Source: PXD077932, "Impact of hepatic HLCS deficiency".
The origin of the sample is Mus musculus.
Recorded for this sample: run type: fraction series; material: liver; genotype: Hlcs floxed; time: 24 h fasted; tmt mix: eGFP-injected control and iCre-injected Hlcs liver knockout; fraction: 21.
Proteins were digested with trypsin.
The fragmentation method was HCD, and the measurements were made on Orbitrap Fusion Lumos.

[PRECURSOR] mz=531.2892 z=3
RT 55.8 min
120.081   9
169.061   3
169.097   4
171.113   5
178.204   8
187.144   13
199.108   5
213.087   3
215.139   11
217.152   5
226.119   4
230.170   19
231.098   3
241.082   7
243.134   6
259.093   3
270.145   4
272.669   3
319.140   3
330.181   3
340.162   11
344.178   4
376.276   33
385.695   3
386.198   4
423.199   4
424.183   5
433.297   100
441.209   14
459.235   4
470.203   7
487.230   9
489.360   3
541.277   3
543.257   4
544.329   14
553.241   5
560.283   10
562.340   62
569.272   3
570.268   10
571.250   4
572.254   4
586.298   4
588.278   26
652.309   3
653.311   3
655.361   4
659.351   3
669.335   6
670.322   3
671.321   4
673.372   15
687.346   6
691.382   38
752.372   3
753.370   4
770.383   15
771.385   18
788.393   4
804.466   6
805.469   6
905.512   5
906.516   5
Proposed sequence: TPAGNFVTLEEGK(+229.16)
Reliability: secure
Modified residues: a TMT 6/10/11-plex tag on K13; Theoretical neutral mass: 1590.8456 Da; Precursor error: +0.1 ppm; Share of listed intensity explained: 83%; Backbone bonds with an ion: 10 of 12; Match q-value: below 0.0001; Taxon: Mus musculus; Precursor neutral mass: 1590.846 Da
Peak identities:
* 376.276 = y1
* 433.297 = y2
* 217.152 = y2²⁺
* 562.340 = y3
* 691.382 = y4
* 804.466 = y5
* 905.512 = y6
* 199.108 = b2
* 270.145 = b3
* 441.209 = b5
* 588.278 = b6
* 687.346 = b7
* 788.393 = b8
* 544.329 = y3-H2O
* 272.669 = y3-H2O²⁺
* 673.372 = y4-H2O
* 423.199 = b5-H2O
* 424.183 = b5-NH3
* 570.268 = b6-H2O
* 571.250 = b6-NH3
* 669.335 = b7-H2O
* 670.322 = b7-NH3
* 770.383 = b8-H2O
* 171.113 = a2
* 560.283 = a6
* 659.351 = a7
* 169.097 = internal-PA
* 187.144 = internal-TL-CO
* 215.139 = internal-TL
* 226.119 = internal-PAG
* 231.098 = internal-EE-CO
* 241.082 = internal-EE-H2O
* 243.134 = internal-LE
* 259.093 = internal-EE
* 319.140 = internal-GNF
* 340.162 = internal-PAGN
* 487.230 = internal-PAGNF
* 586.298 = internal-PAGNFV
* 120.081 = F immonium
* 230.170 = intact tag
* 906.516 = y6 isotope